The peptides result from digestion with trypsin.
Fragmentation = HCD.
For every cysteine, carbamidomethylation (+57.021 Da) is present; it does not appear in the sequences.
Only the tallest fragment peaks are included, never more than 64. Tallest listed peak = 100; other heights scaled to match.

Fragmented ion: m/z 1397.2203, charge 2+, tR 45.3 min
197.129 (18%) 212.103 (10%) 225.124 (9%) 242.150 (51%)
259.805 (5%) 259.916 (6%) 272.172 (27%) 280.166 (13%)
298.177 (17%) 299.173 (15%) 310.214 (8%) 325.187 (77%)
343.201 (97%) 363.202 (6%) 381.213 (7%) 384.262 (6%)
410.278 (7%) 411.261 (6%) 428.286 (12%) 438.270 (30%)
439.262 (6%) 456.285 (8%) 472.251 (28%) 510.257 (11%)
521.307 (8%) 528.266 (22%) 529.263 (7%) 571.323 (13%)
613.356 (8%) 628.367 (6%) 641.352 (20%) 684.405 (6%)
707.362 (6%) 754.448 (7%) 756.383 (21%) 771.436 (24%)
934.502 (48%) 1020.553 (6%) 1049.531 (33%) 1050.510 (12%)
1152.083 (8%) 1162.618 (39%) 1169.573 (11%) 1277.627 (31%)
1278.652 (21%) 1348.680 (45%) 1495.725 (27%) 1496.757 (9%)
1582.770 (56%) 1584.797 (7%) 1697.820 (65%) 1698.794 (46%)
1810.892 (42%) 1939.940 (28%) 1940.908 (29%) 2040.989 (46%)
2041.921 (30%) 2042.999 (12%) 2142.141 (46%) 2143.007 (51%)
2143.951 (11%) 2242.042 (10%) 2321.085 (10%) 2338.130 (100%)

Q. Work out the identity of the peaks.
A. 272.17: y2 +PR, 472.25: y4 +EA, 571.32: y5 +V, 684.41: y6 +L, 771.44: y7 +S, 934.50: y8 +Y, 1049.53: y9 +D, 1162.62: y10 +I, 1277.63: y11 +D, 1348.68: y12 +A, 1495.73: y13 +F, 1582.77: y14 +S, 1697.82: y15 +D, 1810.89: y16 +I, 1939.94: y17 +E, 2040.99: y18 +T, 2338.13: y21 +PVT, 1169.57: y21++, 242.15: b2 +LQ, 343.20: b3 +T, 456.29: b4 +L, 2321.09: y21-NH3, 225.12: b2-NH3, 325.19: b3-H2O, 438.27: b4-H2O, 439.26: b4-NH3, 428.29: a4, 197.13: int PV, 280.17: int PVT-H2O, 298.18: int PVT, 310.21: int LPV, 411.26: int TLPV, 528.27: int PVTTE, 641.35: int PVTTEI

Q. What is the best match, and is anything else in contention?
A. LQTLPVTTEIDSFADIDYSLVEAPR (0.99)

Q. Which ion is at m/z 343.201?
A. Peak at m/z 343.201, assigned b3: the first 3 residues (LQT), charge 1+.

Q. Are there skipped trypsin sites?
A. None were missed.

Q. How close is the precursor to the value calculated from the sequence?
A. The mass error is +5.0 ppm, as the calculated m/z is 1397.2133.